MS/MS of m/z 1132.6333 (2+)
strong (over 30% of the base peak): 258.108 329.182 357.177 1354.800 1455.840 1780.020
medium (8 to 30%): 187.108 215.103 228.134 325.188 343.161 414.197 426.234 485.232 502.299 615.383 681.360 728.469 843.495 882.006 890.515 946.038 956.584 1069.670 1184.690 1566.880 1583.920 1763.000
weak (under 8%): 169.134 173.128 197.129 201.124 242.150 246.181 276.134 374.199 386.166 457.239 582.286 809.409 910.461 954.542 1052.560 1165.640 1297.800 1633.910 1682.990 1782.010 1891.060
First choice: AADVQPVQTGLDLLDILQQVK
Certainty: firm, 99%
Molecular formula: C100H170N26O33; Calculated monoisotopic mass: 2263.2424 Da; Mass error: +4.3 ppm; Cleavages seen: 15 of 20; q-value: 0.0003; Protein's organism: Mus musculus; Specificity: one end was not made by the enzyme
Assigned peaks: y16 = 1780.020, b3 = 258.108, b4 = 357.177, a4 = 329.182, y12 = 1354.800, y13 = 1455.840, y16 2+ = 890.515, b5 = 485.232, internal VQP = 325.188, y7 = 843.495, y10 = 1184.690, y5 = 615.383, y14-NH3 = 1566.880, y14 = 1583.920, internal VQ = 228.134, y9 = 1069.670, internal DV-CO = 187.108, y17-NH3 2+ = 946.038, y6 = 728.469, internal DV = 215.103, y4 = 502.299, internal ADVQ = 414.197, y8 = 956.584, y16-NH3 = 1763.000, internal DVQ = 343.161, internal PVQT = 426.234, b7 = 681.360, y16-NH3 2+ = 882.006, internal PV-CO = 169.134, internal PV = 197.129, b6 = 582.286, y15 = 1682.990, y17-NH3 = 1891.060, a5 = 457.239, b8 = 809.409, y17 2+ = 954.542, internal LQ = 242.150, y2 = 246.181, b9 = 910.461

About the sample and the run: The specimen is from Mus musculus. Proteolysis was carried out with trypsin. The measurements were made on Q Exactive.